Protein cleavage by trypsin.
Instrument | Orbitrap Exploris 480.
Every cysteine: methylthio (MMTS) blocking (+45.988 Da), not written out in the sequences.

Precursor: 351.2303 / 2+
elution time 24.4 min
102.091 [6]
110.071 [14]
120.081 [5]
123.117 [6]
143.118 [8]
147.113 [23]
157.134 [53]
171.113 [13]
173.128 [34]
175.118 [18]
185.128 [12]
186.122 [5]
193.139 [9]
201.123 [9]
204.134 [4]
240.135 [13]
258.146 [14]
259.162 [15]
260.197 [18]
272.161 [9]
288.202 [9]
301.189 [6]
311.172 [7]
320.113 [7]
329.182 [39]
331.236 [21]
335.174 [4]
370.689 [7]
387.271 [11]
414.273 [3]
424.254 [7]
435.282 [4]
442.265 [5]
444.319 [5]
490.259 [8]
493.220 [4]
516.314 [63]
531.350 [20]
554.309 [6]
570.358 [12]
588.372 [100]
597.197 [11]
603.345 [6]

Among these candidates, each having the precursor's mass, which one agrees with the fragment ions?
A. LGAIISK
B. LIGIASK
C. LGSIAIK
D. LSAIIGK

LGSIAIK (C).

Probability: 99%
Annotated peaks:
m/z 147.113: y(1)
m/z 260.197: y(2)
m/z 331.236: y(3)
m/z 444.319: y(4)
m/z 531.350: y(5)
m/z 588.372: y(6)
m/z 171.113: b(2)
m/z 258.146: b(3)
m/z 442.265: b(5)
m/z 570.358: y(6)-H2O
m/z 240.135: b(3)-H2O
m/z 424.254: b(5)-H2O
m/z 143.118: a(2)
m/z 414.273: a(5)
m/z 272.161: internal SIA
m/z 329.182: internal GSIA